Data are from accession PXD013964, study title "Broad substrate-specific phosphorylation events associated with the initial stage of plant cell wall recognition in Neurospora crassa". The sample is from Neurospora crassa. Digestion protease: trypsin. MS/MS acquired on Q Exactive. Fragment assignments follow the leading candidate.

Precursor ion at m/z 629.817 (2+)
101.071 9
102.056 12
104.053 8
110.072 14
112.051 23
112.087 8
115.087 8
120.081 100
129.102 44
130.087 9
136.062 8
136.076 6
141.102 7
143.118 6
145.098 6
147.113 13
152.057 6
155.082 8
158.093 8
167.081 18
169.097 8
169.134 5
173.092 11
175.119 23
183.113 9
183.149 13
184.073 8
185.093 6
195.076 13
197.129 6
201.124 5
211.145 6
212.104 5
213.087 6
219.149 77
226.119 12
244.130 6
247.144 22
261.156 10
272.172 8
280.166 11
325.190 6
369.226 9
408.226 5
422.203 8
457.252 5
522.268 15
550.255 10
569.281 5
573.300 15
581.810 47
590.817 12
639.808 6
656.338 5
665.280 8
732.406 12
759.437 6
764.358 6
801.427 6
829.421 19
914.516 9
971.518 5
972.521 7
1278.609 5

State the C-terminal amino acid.
Lysine (K)

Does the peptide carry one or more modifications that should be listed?
Yes - phosphorylation on S4.

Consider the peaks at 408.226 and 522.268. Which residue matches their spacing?
Measured gap 114.042 versus residue mass 114.043: a match to asparagine (N).

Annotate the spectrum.
147.113,y_1 +K
261.156,y_2 +N
408.226,y_3 +F
522.268,y_4 +N
732.406,y_6 +PI
247.144,b_2 +FV
129.102,y_1-H2O
130.087,y_1-NH3
244.130,y_2-NH3
801.427,y_7-H3PO4
914.516,y_8-H3PO4
219.149,a_2
325.190,PIN internal
120.081,immonium F

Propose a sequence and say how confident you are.
FVIS(ph)PINFNK
P(correct): 99%

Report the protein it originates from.
Uncharacterized protein (NCU07445, Q7SF09), residues 149 to 158.

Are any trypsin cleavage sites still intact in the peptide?
None were missed.

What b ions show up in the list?
b2.